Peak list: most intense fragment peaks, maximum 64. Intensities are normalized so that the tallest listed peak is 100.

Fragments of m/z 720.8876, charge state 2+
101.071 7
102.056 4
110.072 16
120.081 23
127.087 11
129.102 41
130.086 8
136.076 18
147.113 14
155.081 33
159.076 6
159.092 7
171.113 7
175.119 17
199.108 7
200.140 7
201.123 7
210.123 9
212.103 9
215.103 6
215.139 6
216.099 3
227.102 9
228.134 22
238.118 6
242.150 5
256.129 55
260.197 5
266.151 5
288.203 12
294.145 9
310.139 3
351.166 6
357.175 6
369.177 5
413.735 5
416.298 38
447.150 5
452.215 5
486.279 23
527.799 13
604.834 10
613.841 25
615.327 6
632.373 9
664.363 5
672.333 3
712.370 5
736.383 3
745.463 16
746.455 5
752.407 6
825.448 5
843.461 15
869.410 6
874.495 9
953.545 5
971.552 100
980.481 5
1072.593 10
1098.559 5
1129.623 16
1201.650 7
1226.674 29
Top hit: (ac)-ATPGTPELTDLRK (confidence 99%)
Modifications: acetylation on the N-terminus | Formula: C62H105N17O22 | Theoretical neutral mass: 1439.7620 Da | Error: -0.9 ppm | Explained intensity: 69% | Protein's organism: Dreissena polymorpha | Residues the ladder does not order: T9-D10, L11-R12
Peak annotations:
m/z 102.056: immonium E
m/z 127.087: internal PG-28
m/z 129.102: y(1)-18
m/z 130.086: y(1)-17
m/z 147.113: y(1)
m/z 155.081: internal PG
m/z 159.076: internal GT
m/z 171.113: internal TP-28
m/z 199.108: internal TP
m/z 215.103: b(2)
m/z 215.139: internal LT
m/z 227.102: internal PE
m/z 238.118: internal TPG-18
m/z 256.129: internal TPG
m/z 294.145: b(3)-18
m/z 351.166: b(4)-18
m/z 357.175: internal TPGT
m/z 369.177: b(4)
m/z 416.298: y(3)
m/z 452.215: b(5)-18
m/z 486.279: y(8)^2
m/z 527.799: y(9)-18^2
m/z 604.834: y(11)-18^2
m/z 613.841: y(11)^2
m/z 632.373: y(5)
m/z 664.363: y(12)^2
m/z 712.370: p-17^2
m/z 745.463: y(6)
m/z 874.495: y(7)
m/z 953.545: y(8)-18
m/z 971.552: y(8)
m/z 1072.593: y(9)
m/z 1129.623: y(10)
m/z 1226.674: y(11)

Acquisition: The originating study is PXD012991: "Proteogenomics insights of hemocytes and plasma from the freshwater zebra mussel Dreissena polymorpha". Origin (species): Dreissena polymorpha. Proteins run briefly into SDS-PAGE, excised as a single band, trypsin digested; peptides analysed by LC-MS/MS on a Q Exactive HF. Proteolysis was carried out with trypsin.